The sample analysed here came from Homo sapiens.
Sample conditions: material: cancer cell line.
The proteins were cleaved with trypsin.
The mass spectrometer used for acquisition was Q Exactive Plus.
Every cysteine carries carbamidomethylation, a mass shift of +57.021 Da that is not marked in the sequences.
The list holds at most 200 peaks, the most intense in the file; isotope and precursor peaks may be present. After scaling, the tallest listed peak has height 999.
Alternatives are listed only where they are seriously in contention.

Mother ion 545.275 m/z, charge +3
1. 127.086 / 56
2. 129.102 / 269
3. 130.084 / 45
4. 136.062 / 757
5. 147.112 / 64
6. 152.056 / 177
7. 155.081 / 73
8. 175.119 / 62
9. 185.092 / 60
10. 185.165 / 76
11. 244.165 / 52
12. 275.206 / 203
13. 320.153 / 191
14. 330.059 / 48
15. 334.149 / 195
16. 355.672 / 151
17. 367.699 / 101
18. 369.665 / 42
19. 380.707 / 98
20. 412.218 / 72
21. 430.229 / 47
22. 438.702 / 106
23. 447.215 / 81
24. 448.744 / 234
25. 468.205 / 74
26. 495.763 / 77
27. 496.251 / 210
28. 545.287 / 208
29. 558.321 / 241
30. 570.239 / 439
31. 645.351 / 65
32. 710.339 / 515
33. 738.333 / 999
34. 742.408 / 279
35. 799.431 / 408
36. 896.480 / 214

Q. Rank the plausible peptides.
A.
1. Y(+79.97)RGLPAPGPSPADKK	near certain, 99%

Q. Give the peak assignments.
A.
internal PG-CO 127.09
y1-H2O+ 129.10
y1-NH3+ 130.08
y1+ 147.11
internal PG 155.08
internal PS 185.09
y2+ 275.21
b5++ 334.15
b6++ 369.67
internal PADK 412.22
y9++ 448.74
internal PSPAD 468.21
y5+ 558.32
b4+ 570.24
y6+ 645.35
a6+ 710.34
b6+ 738.33
y7+ 742.41
y8+ 799.43
y9+ 896.48